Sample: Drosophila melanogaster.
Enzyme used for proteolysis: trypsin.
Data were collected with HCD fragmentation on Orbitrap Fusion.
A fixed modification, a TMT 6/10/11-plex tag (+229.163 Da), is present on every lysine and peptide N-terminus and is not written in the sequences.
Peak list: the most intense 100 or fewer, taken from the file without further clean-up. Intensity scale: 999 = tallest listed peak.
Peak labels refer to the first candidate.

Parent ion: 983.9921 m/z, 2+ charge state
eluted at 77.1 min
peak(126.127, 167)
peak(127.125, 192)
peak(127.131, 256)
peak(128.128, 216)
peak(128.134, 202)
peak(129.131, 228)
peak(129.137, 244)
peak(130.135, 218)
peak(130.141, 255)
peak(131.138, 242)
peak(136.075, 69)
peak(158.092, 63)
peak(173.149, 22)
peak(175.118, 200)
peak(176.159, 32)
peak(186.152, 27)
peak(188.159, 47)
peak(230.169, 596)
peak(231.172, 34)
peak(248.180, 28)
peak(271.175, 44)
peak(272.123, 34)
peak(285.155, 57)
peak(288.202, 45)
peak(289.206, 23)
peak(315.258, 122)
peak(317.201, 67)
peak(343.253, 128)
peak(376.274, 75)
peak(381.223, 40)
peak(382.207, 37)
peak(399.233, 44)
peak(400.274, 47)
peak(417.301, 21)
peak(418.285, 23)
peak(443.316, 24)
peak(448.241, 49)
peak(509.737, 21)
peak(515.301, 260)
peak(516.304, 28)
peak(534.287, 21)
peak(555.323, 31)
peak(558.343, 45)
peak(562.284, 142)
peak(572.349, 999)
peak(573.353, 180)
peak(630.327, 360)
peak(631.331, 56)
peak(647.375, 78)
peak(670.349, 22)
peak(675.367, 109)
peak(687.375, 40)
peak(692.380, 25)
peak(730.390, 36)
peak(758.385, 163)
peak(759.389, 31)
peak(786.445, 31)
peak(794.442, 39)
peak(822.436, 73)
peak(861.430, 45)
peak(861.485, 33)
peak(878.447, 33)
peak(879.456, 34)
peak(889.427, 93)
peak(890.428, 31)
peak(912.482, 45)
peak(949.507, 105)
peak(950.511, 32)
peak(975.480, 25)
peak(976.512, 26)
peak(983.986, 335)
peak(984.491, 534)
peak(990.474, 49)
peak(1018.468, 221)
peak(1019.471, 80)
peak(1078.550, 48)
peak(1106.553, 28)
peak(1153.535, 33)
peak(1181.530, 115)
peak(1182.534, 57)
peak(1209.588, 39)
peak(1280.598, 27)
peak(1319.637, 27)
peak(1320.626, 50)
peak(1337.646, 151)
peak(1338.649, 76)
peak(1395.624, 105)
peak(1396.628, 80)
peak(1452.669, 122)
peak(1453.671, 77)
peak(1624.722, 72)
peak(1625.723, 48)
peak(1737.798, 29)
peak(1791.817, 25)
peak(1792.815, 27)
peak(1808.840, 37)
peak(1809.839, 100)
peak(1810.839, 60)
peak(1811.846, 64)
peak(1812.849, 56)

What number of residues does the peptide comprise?
A total of 15 residues.

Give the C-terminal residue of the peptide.
Arginine [R].

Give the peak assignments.
y1 = 175.118; y2 = 288.202; y5 = 572.349; y6 = 687.375; y7 = 786.445; y8 = 949.507; y9 = 1078.550; y10 = 1209.588; y11 = 1337.646; y14 = 1624.722; b1 = 343.253; b2 = 400.274; b3 = 515.301; b4 = 630.327; b5 = 758.385; b6 = 889.427; b7 = 1018.468; b8 = 1181.530; b9 = 1280.598; b10 = 1395.624; y1-NH3 = 158.092; y2-NH3 = 271.175; y3-NH3 = 399.233; y5-NH3 = 555.323; y6-NH3 = 670.349; y11-H2O = 1319.637; y11-NH3 = 1320.626; a1 = 315.258; a5 = 730.390; a6 = 861.430; a7 = 990.474; a8 = 1153.535; precursor-NH3^2 = 975.480; precursor^2 = 983.986; internal VDG = 272.123; internal GVQ = 285.155; immonium Y = 136.075; intact tag = 230.169; reporter ion = 126.127; reporter ion = 127.125; reporter ion = 127.131; reporter ion = 128.128; reporter ion = 128.134; reporter ion = 129.131; reporter ion = 129.137; reporter ion = 130.135; reporter ion = 130.141; reporter ion = 131.138; intact tag M+1 = 231.172; b3 M+1 = 516.304; y5 M+1 = 573.353; b4 M+1 = 631.331; b5 M+1 = 759.389; b6 M+1 = 890.428; y8 M+1 = 950.511; precursor^2 M+1 = 984.491; b7 M+1 = 1019.471; b8 M+1 = 1182.534; y11 M+1 = 1338.649; b10 M+1 = 1396.628; y14 M+1 = 1625.723

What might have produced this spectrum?
LGDDQMEYVDGVQLR (near certain)

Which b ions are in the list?
b1, b2, b3, b4, b5, b6, b7, b8, b9 and b10.

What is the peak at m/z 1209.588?
The peak at m/z 1209.588 comes from y10, that is, the last 10 residues (MEYVDGVQLR), charge 1+.

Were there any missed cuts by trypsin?
None.